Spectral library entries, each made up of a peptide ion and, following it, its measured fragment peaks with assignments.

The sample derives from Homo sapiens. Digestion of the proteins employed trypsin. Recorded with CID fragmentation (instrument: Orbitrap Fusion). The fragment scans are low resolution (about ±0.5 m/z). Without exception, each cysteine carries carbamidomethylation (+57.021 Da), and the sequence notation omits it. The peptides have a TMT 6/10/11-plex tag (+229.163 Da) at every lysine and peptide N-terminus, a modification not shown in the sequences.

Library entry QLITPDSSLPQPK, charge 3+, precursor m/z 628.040
225.97 (10)
230.18 (3)
341.13 (3)
349.73 (91) <y4^2>
376.25 (3) <y1>
406.33 (4)
472.32 (3)
473.31 (43) <y2>
474.23 (6) <y2 iso1>
478.65 (4)
481.76 (3)
492.67 (3)
515.27 (4)
518.30 (10)
527.32 (14) <b8-H2O^2>
536.46 (5)
542.35 (7)
562.50 (3)
572.15 (3)
574.66 (4)
575.62 (11)
582.96 (6)
583.89 (100) <b9-H2O^2>
584.96 (5)
589.19 (4)
592.87 (22) <b9^2>
593.93 (3)
595.99 (3)
599.06 (5)
601.33 (7) <y3>
602.32 (5)
604.35 (2)
605.38 (4)
607.70 (3)
616.10 (9)
616.98 (4)
617.92 (4)
619.11 (18)
620.58 (5)
621.94 (5)
645.29 (2)
648.38 (4)
654.23 (3)
655.23 (2)
662.93 (2)
685.44 (10) <b4>
686.38 (3) <b4 iso1>
694.83 (6)
697.38 (3)
698.35 (89) <y4>
699.40 (21) <y4 iso1>
700.35 (3)
705.17 (7)
706.04 (4)
741.43 (4)
749.64 (4)
777.20 (3)
812.41 (3)
813.62 (4)
1053.53 (8) <b8-H2O>
1054.51 (3)
1071.47 (4) <b8>
1184.58 (56) <b9>
1185.51 (22) <b9 iso1>
Confidence: very strong

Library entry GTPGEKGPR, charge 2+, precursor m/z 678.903
230.11 (11)
287.17 (7) <b1>
316.25 (3)
344.12 (5)
360.18 (13) <a2>
388.16 (15) <b2>
425.16 (3)
442.14 (22)
458.18 (10)
485.27 (12) <b3>
516.67 (3)
526.82 (2)
528.29 (3)
535.71 (5)
543.23 (5)
564.33 (2)
578.47 (5)
579.20 (2)
591.63 (8)
592.79 (4)
600.20 (11)
600.93 (76)
626.90 (4)
639.57 (7)
642.17 (4)
646.59 (6)
647.93 (12)
648.82 (57)
656.84 (77)
657.98 (11)
661.11 (10)
670.14 (100) <prec-H2O^2>
758.53 (3)
759.31 (4)
767.67 (3)
779.47 (3)
846.41 (3)
852.28 (4)
853.17 (3)
856.48 (3)
887.60 (5)
909.45 (3)
915.47 (19)
916.31 (2)
939.75 (2)
952.48 (3) <y7-NH3>
969.49 (39) <y7>
970.45 (5) <y7 iso1>
1045.52 (2)
1070.57 (7) <y8>
1085.59 (4) <b7>
1127.60 (16)
1140.60 (3)
1141.68 (3)
1181.52 (2)
1182.55 (5) <b8>
1183.67 (4) <b8 iso1>
1184.59 (4)
1198.56 (5)
1199.63 (22)
1200.59 (49)
1201.57 (36)
1202.56 (24)
1203.57 (2)
Confidence: strong

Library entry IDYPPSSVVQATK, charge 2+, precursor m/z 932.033
458.21 (91) <b2>
459.22 (26) <b2 iso1>
477.14 (8) <y2>
548.25 (11) <y3>
593.23 (8) <a3>
621.27 (46) <b3>
622.26 (39)
659.44 (9) <y4-NH3>
676.26 (10) <y4>
719.46 (8)
775.45 (10) <y5>
833.48 (35)
875.68 (11)
876.84 (11)
877.57 (14)
888.30 (8)
891.18 (9)
895.87 (10)
900.36 (9)
902.48 (8) <b6>
905.44 (12)
910.59 (19)
911.43 (9)
915.01 (16)
916.12 (12)
917.47 (10)
921.20 (11)
923.36 (17)
940.34 (8)
954.83 (10)
962.61 (8)
968.69 (15)
973.99 (9)
986.09 (23)
987.61 (8)
990.66 (12)
992.53 (13)
1003.14 (11)
1020.69 (9)
1026.01 (8)
1031.66 (9)
1033.31 (11)
1040.24 (12)
1045.78 (8)
1065.83 (10)
1070.67 (10)
1084.00 (11)
1088.26 (9)
1089.60 (8)
1145.63 (14) <y9>
1146.63 (17)
1156.47 (8)
1188.73 (13)
1199.23 (9)
1242.73 (53) <y10>
1243.66 (100)
1316.69 (9)
1405.77 (26) <y11>
1406.78 (97)
1521.73 (23)
1634.82 (9)
1706.87 (12)
1707.92 (12)
1708.77 (11)
Confidence: very strong